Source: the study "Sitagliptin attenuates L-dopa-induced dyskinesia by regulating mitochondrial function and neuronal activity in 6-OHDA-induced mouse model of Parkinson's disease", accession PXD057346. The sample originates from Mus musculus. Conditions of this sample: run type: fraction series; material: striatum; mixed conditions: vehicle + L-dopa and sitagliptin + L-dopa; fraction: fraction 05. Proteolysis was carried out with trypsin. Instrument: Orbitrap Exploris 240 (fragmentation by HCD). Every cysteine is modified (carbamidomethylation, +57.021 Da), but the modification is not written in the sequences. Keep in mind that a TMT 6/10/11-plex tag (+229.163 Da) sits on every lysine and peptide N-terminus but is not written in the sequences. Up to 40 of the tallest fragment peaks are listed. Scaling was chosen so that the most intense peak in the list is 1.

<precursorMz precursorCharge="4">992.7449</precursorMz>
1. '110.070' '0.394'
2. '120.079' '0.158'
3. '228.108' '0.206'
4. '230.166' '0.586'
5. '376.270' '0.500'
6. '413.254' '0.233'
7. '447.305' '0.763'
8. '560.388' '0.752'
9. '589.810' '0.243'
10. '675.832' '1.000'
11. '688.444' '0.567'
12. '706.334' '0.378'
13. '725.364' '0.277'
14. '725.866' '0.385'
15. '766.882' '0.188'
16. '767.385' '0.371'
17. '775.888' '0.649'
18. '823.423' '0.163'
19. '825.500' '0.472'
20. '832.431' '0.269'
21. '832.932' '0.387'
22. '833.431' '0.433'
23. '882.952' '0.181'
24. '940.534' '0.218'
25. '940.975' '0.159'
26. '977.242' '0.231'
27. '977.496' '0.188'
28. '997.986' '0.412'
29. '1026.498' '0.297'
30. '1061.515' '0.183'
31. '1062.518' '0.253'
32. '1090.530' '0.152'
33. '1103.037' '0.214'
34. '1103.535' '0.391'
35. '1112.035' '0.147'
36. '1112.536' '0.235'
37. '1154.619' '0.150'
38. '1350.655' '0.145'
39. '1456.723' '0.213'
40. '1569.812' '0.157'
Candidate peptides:
1) MMVDKDGDVTITNDGATILSMM[+15.9949]DVDHQIAK [50%]
2) MMVDKDGDVTITNDGATILSM[+15.9949]MDVDHQIAK [45%]
Positional isomers that this scan does not fully resolve.
Source protein: T-complex protein 1 subunit epsilon (Cct5, P80316) | Organism: Mus musculus | Precursor neutral mass: 3966.950 Da
Explained peaks (top candidate): y1 (376.270) | y2 (447.305) | y3 (560.388) | y4 (688.444) | y5 (825.500) | y5++ (413.254) | y6 (940.534) | y8 (1154.619) | b4 (706.334) | b6++ (589.810) | b8 (1350.655) | b8++ (675.832) | b9++ (725.364) | b10++ (775.888) | b11++ (832.431) | b12++ (882.952) | b16++ (1061.515) | b17++ (1112.035) | b10-H2O++ (766.882) | b11-H2O++ (823.423) | b17-H2O++ (1103.037) | imm(H) (110.070) | whole tag (230.166) | b9++ isotope (725.866) | b11++ isotope (832.932) | b11++ 2nd isotope (833.431) | b17-H2O++ isotope (1103.535) | b17++ isotope (1112.536)